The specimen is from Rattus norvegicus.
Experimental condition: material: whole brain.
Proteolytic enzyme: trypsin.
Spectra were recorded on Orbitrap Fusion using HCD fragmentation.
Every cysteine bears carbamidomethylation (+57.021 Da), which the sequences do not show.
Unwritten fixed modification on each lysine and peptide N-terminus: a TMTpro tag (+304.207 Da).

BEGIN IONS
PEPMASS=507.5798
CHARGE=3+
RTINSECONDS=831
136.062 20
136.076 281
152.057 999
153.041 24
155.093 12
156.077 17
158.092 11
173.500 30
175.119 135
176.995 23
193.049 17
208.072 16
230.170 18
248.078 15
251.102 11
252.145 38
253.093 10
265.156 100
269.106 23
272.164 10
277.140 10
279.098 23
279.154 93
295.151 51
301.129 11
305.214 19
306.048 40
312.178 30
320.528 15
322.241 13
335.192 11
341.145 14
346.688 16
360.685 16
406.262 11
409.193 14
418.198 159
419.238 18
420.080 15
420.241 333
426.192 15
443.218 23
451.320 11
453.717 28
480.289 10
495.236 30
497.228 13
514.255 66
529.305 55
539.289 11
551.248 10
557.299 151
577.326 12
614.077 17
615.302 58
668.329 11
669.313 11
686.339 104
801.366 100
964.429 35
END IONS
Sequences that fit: {"DHYDATAMHR": "99%"}
Formula: C58[13C]7H98N18[15N]2O20S | Precursor mass error: +0.9 ppm | Bond coverage: 9 of 9 | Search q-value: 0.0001 | Neutral mass: 1519.718 Da | Residues the ladder does not order: none
Interpreted peaks:
Y immonium	136.076
y1-NH3	158.092
y1	175.119
internal YD-CO	251.102
internal MH	269.106
internal YD	279.098
b2++	279.154
y2-NH3	295.151
internal HY	301.129
whole tag	305.214
y2	312.178
b3++	360.685
b4-H2O++	409.193
b4++	418.198
b1	420.241
y3-NH3	426.192
y3	443.218
b5++	453.717
b6-H2O++	495.236
y4-NH3	497.228
y4	514.255
a2	529.305
b2-H2O	539.289
y9++	551.248
b2	557.299
y5	615.302
y6-H2O	668.329
y6-NH3	669.313
y6	686.339
y7	801.366
y8	964.429